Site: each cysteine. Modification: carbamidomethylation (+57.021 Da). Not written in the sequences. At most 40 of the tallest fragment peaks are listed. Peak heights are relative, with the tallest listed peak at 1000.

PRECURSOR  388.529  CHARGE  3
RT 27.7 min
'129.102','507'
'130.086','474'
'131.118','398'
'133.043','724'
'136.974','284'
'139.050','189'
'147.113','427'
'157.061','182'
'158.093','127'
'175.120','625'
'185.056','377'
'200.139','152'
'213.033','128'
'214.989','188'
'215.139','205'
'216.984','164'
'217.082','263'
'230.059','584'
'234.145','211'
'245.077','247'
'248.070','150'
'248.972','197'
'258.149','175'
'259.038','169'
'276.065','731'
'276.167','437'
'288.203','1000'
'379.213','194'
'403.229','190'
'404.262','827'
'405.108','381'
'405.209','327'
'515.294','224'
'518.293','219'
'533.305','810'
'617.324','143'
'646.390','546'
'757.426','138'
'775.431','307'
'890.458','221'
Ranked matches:
- LCDELETRK (0.99)
Mods: only the fixed ones
Formula: C47H82N14O18S
Theoretical neutral mass: 1162.5652 Da
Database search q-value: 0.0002
Taxon: Treponema denticola
Observed mass: 1162.565 Da
Order not shown by the fragments: L1-C2, T7-R8
What each peak is:
- y3+, 404.262
- y4+, 533.305
- immonium C(cam), 133.043
- y5+, 646.390
- y1-H2O+, 129.102
- y1-NH3+, 130.086
- y1+, 147.113
- int(CDE), 405.108
- y6+, 775.431
- y4-H2O+, 515.294
- y7+, 890.458
- y6-H2O++, 379.213
- y4-H2O++, 258.149
- y6-H2O+, 757.426

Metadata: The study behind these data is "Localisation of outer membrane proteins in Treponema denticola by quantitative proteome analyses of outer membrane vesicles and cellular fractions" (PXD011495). Material from Treponema denticola ATCC 35405 was analysed. Sample conditions: strain: ATCC 35405. The peptides result from digestion with trypsin. Instrument for these spectra: Q Exactive.